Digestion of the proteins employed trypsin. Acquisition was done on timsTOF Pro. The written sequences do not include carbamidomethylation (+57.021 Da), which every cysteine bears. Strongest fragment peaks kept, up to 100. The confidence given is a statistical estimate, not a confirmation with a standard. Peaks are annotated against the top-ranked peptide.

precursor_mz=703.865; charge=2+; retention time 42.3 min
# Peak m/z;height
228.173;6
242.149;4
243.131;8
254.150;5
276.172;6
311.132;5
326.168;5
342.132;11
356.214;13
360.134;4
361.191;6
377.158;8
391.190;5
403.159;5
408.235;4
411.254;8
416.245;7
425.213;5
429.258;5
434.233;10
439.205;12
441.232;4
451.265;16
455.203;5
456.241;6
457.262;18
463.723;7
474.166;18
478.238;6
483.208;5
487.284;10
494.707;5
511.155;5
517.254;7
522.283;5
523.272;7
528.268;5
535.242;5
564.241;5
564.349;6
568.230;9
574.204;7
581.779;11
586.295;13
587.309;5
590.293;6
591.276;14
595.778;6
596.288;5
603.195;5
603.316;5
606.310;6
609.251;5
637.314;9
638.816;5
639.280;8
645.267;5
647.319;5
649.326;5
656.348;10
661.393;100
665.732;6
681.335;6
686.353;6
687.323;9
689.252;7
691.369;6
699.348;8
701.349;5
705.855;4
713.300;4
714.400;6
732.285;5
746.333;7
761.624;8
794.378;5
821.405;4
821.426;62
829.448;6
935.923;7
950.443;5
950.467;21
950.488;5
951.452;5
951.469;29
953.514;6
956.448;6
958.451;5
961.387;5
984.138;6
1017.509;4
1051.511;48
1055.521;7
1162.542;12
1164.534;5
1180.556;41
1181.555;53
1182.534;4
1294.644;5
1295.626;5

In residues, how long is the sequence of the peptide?
A total of 11 residues.

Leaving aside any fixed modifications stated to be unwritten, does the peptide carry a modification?
No modifications to list.

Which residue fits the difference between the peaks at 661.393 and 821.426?
The difference is 160.033, which corresponds to cysteine (C) with carbamidomethylation, residue mass 160.031.

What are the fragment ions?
{"b3+": 356.214, "internal ETE": 360.134, "y3-NH3+": 434.233, "y3+": 451.265, "b4+": 457.262, "internal PLYI": 487.284, "y8-H2O++": 517.254, "y4+": 564.349, "y9-H2O++": 581.779, "b5+": 586.295, "y10-NH3++": 638.816, "y10++": 647.319, "y5+": 661.393, "b6+": 746.333, "y6+": 821.426, "y7+": 950.467, "y8+": 1051.511, "y9-H2O+": 1162.542, "y9+": 1180.556, "y9+ M+1": 1181.555}

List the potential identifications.
LLETECPLYIR
Estimated confidence: 99%
Also possible: none close